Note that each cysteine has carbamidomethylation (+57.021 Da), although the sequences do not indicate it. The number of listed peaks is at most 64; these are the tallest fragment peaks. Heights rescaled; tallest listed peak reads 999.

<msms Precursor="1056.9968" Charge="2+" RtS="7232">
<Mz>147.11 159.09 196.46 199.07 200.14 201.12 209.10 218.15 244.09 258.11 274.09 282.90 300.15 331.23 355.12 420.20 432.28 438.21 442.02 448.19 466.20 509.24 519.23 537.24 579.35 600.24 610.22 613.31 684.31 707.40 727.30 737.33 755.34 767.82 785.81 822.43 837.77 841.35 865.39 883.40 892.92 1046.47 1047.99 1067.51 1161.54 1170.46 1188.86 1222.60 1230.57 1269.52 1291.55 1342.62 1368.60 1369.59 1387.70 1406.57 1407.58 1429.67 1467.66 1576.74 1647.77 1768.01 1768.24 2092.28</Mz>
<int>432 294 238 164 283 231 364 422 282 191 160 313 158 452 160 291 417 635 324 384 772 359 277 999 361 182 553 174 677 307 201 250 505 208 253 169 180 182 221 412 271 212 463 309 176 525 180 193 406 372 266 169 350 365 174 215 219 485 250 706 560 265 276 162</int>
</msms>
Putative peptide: EGAAHAFAQYNMDQFTLAK - high
Elemental formula: C94H137N25O29S
Matched intensity: 66%
Bonds covered: 15 of 18
Species: Sparus aurata
Order taken from the database: E1-A3, N11-M12
Assignments: y1 (147.11), y2-H2O (200.14), y2-NH3 (201.12), internal AH (209.10), y2 (218.15), internal DQ (244.09), b3 (258.11), y3 (331.23), y4 (432.28), a5 (438.21), b5-H2O (448.19), b5 (466.20), a6 (509.24), b6-H2O (519.23), b6 (537.24), y5 (579.35), b7 (684.31), y6 (707.40), b8-H2O (737.33), b8 (755.34), b14(2+) (767.82), y7 (822.43), b15(2+) (841.35), b9-H2O (865.39), b9 (883.40), y15(2+) (892.92), b10 (1046.47), precursor-H2O(2+) (1047.99), y9 (1067.51), y10 (1230.57), b12 (1291.55), b13 (1406.57), b13 isotope (1407.58), y12 (1429.67), y13 (1576.74), y14 (1647.77)

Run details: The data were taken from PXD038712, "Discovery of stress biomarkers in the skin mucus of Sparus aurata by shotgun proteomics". The sample comes from Sparus aurata. Experimental condition: material: skin mucus; treatment: hypoxia. Protease for the digest: trypsin. Analysis was carried out on Q Exactive.